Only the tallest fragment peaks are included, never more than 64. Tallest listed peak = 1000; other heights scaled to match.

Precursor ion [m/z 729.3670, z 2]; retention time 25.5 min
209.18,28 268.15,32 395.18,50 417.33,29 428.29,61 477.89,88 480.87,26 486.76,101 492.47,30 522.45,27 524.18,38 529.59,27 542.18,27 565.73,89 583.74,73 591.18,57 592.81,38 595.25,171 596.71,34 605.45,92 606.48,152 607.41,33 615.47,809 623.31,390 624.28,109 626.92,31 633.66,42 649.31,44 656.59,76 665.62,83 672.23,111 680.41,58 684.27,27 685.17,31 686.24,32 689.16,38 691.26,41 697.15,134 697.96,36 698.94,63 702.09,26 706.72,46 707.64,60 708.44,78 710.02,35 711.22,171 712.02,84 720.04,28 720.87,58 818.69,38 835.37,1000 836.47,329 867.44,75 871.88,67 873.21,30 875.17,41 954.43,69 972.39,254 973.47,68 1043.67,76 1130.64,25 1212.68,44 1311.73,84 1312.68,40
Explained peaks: y4 417.33, y8++ 486.76, y9++ 522.45, y10++ 565.73, y5 591.18, a6 595.25, b6-H2O 605.45, y11-H2O++ 606.48, y11++ 615.47, b6 623.31, b6 13C 624.28, y7 835.37, y7 13C 836.47, b8 867.44, y8-H2O 954.43, y8 972.39, y8 13C 973.47, y9 1043.67, y10 1130.64, b12 1311.73, b12 13C 1312.68
Peptide: LDVSAHPFC[Propionamide]GNVK (0.90)
Mods: propionamide on C9; Theoretical neutral mass: 1456.7133 Da; Bond coverage: 8 of 12; Protein match: carboxypeptidase Taq (Tb11.02.0100, Q386R0); Residues: 230-242; Precursor neutral mass: 1456.719 Da

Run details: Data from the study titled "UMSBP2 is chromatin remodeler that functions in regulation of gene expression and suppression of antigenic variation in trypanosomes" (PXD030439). The sample comes from Trypanosoma brucei. Conditions of this sample: material: cell lysate; treatment: affinity pull-down with TbUMSBP2 bait; extract: high-salt eluate, SDS-PAGE gel band, tryptic digest. The enzyme used for digestion was trypsin. MS/MS on LTQ Orbitrap, fragmentation by CID. The fragment scans are low resolution (about ±0.5 m/z).